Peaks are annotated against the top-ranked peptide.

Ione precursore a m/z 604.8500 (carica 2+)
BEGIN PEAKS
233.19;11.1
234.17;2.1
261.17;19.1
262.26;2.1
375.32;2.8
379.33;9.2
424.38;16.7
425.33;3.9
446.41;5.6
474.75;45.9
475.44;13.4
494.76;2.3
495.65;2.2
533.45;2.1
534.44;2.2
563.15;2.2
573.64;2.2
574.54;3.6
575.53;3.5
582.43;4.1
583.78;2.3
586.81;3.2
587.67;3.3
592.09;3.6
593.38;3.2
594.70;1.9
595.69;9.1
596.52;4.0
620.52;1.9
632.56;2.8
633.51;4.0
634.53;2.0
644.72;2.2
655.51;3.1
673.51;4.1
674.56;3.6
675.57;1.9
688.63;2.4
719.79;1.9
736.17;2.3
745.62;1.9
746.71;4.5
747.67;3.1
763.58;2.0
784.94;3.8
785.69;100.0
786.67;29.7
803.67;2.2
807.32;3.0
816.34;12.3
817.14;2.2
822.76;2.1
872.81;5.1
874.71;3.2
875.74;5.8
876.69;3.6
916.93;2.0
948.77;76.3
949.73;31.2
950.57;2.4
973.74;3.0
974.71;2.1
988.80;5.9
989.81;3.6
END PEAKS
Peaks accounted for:
y4 446.41
y6 688.63
y7 785.69
y8 948.77
y8++ 474.75
b2 261.17
b3 424.38
b6 763.58
b6-H2O 745.62
a2 233.19
precursor-H2O++ 595.69
b3 13C 425.33
y7 13C 786.67
Candidate: FLYPLEVSIK - 99%
Modifications: none | Molecular formula: C60H93N11O15 | Precursor mass error: +0.2 ppm | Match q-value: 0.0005 | From protein: formate--tetrahydrofolate ligase (SELMODRAFT_437826, D8QR88) | Position in protein: 531-540 | Organism: Selaginella moellendorffii | Order not fixed by the main ion series: F1-L2, L5-E6, V7-K10

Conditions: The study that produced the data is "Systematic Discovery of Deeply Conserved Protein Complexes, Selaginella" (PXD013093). The specimen is from Selaginella moellendorffii. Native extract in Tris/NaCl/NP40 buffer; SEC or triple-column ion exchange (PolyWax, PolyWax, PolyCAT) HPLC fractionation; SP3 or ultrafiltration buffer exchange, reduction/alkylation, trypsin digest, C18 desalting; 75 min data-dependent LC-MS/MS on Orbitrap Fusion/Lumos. Digestion protease: trypsin. Acquisition instrument: Orbitrap Fusion Lumos. Fragment masses are of low resolution, good to about 0.5 m/z.